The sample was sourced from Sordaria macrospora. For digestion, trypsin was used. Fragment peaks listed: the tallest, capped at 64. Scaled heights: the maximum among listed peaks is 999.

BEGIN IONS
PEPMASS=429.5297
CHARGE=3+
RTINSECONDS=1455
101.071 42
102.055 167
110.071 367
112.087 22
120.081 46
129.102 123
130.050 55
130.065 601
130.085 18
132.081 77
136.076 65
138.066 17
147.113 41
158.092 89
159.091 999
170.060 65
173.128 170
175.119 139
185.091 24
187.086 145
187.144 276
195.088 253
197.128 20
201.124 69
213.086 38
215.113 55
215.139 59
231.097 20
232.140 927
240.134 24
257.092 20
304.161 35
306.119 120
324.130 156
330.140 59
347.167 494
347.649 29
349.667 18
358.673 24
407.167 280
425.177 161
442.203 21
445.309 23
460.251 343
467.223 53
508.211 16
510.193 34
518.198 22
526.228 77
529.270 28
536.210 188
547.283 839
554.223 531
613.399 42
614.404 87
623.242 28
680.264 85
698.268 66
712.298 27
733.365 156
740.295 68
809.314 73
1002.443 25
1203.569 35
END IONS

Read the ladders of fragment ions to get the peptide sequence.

Charge 3+ and m/z 429.5297 put the neutral mass of the precursor at 1285.567 Da.

Series: y; read from: C-terminus; start: water plus a proton (19.018):
y1 175.119: +156.101 = R
y2 232.140: +57.021 = G
y3 347.167: +115.027 = D
y4 460.251: +113.084 = L/I
y5 547.283: +87.032 = S
y6 733.365: +186.082 = W
Remaining mass between the last y ion and MH+: 553.21 = an unresolved gap

With a proton (1.007) as the starting point, the b ladder from the N-terminus reads:
b2 195.088: +194.081 = maybe G + H; order not shown
b3 324.130: +129.042 = E
b4 425.177: +101.047 = T
b5 554.223: +129.046 = E
b6 740.295: +186.072 = W

So far the sequence reads (194.081 Da)ETEWSLDGR, with masses in place of the unread parts. Read L as L or I.

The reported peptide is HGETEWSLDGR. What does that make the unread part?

194.081 = HG (calculated 194.080)
Total: 1285.569 Da calculated, 1285.567 Da from the precursor.

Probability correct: 99%
Fragment ions: 159.091 [imm. W], 232.140 [y2], 547.283 [y5], 554.223 [b5], 347.167 [y3], 110.071 [imm. H], 460.251 [y4], 407.167 [b4-H2O], 195.088 [b2], 536.210 [b5-H2O], 173.128 [SL-CO internal], 102.055 [imm. E], 425.177 [b4], 733.365 [y6], 324.130 [b3], 175.119 [y1], 306.119 [b3-H2O], 158.092 [y1-NH3], 526.228 [a5], 809.314 [b7-H2O], 201.124 [SL internal], 740.295 [b6], 330.140 [y3-NH3], 215.113 [y2-NH3], 213.086 [ET-H2O internal], 529.270 [y5-H2O], 358.673 [y6-NH3 2+], 112.087 [imm. R-NH3], 231.097 [ET internal]